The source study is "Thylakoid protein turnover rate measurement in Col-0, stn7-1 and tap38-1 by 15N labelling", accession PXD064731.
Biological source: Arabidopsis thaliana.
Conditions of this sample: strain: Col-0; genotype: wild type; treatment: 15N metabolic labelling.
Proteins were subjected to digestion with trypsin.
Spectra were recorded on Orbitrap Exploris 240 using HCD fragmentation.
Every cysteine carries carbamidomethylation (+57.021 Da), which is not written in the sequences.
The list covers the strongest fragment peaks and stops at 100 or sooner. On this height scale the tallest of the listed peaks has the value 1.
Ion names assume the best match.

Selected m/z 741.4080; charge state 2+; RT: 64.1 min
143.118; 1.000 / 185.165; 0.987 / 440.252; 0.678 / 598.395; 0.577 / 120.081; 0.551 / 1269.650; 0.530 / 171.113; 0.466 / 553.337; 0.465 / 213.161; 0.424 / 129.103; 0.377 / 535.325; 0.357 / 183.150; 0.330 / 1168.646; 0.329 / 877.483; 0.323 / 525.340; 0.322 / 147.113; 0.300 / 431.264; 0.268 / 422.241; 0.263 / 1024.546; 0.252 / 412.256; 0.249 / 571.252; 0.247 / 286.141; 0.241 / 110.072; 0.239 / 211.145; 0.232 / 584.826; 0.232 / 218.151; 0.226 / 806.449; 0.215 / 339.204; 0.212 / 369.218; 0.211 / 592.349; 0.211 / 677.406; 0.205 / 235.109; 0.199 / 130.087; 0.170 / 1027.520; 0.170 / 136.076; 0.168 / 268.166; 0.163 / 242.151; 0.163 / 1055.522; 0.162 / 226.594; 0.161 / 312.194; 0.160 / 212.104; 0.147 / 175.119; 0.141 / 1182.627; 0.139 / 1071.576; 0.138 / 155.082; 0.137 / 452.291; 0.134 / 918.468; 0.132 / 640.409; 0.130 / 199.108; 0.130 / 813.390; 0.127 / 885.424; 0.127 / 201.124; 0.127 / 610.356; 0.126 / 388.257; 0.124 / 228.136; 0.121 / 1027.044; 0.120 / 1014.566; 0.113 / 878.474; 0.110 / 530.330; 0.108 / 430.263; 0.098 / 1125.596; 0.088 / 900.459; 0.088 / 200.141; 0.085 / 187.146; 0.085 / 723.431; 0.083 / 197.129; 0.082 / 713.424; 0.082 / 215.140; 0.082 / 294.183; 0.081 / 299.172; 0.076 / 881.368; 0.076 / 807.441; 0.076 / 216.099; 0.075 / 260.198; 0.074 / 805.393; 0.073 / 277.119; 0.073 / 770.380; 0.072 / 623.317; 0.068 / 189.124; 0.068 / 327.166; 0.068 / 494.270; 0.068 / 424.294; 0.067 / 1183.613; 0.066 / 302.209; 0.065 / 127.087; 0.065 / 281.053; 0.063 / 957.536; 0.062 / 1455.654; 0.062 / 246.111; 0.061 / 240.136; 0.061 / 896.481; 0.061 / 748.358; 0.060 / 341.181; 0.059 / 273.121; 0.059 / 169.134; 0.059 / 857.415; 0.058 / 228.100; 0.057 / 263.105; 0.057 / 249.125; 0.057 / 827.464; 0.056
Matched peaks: y1 = 147.113 | y2 = 260.198 | y4 = 431.264 | y5 = 530.330 | y6 = 677.406 | y7 = 806.449 | y8 = 877.483 | y9 = 1024.546 | y10 = 1125.596 | y11 = 1182.627 | y12 = 1269.650 | b2 = 213.161 | y1-18 = 129.103 | y1-17 = 130.087 | b4-18 = 339.204 | b5-18 = 440.252 | a2 = 185.165 | internal SGT-18 = 228.100 | internal SGT = 246.111 | imm(F) = 120.081
Sequence: VLSGTFAEFVGNLK (0.99)
Molecular formula: C69H108N16O20
Theoretical neutral mass: 1480.7926 Da
Precursor mass error: +6.0 ppm
Intensity explained: 33%
Backbone bonds with an ion: 11 of 13
Neutral mass: 1480.801 Da
Order not fixed by the main ion series: V1-L2, G11-N12